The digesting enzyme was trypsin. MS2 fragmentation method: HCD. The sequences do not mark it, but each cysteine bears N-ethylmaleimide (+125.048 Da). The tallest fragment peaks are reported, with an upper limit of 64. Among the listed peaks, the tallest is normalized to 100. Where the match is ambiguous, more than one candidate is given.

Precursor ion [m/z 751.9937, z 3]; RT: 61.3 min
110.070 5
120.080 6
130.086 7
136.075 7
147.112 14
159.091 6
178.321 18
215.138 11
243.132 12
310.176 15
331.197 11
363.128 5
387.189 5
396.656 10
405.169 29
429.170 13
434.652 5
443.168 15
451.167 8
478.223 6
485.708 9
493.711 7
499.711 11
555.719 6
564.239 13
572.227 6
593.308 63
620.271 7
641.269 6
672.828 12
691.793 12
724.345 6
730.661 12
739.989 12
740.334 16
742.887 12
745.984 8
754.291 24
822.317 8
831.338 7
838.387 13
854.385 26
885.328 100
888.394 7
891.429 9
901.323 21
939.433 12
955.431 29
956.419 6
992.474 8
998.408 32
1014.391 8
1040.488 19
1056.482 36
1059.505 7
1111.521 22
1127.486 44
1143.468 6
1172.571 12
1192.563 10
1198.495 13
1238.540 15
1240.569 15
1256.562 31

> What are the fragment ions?
- immonium H, 110.07
- y1-NH3, 130.09
- immonium Y, 136.08
- y1, 147.11
- immonium W, 159.09
- int. IE-CO, 215.14
- int. IE, 243.13
- y2, 310.18
- b8-NH3 2+, 434.65
- b8 2+, 443.17
- y7 2+, 478.22
- b9 2+, 499.71
- b10-NH3 2+, 555.72
- b10 2+, 564.24
- y4, 593.31
- y10-NH3 2+, 620.27
- b12-H2O 2+, 641.27
- b13-H2O 2+, 691.79
- precursor-CH4SO 3+, 730.66
- y5, 740.33
- precursor-H2O 3+, 745.98
- b7, 754.29
- b15 2+, 831.34
- y6, 854.39
- b8, 885.33
- y7-CH4SO, 891.43
- y7, 955.43
- b9, 998.41
- y8, 1056.48
- precursor 2+, 1127.49
- y10-CH4SO, 1192.56
- b11, 1198.50
- y10-H2O, 1238.54
- y10, 1256.56

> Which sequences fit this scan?
SGWHGDNMIEATTNM(ox)PWYK
Est. probability: 0.95

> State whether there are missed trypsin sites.
Missed cleavages: none.

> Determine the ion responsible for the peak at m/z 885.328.
The ion at m/z 885.328 is b8, corresponding to the first 8 residues (SGWHGDNM), charge 1+.

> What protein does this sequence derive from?
Elongation factor 1-alpha (AAT19DRAFT_12693, A0A2T0AH02, Rhodotorula toruloides), residues 192 to 210; the same sequence is also encoded elsewhere (other genes: 1).

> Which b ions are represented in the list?
b7, b8, b9, b10, b11 and b15.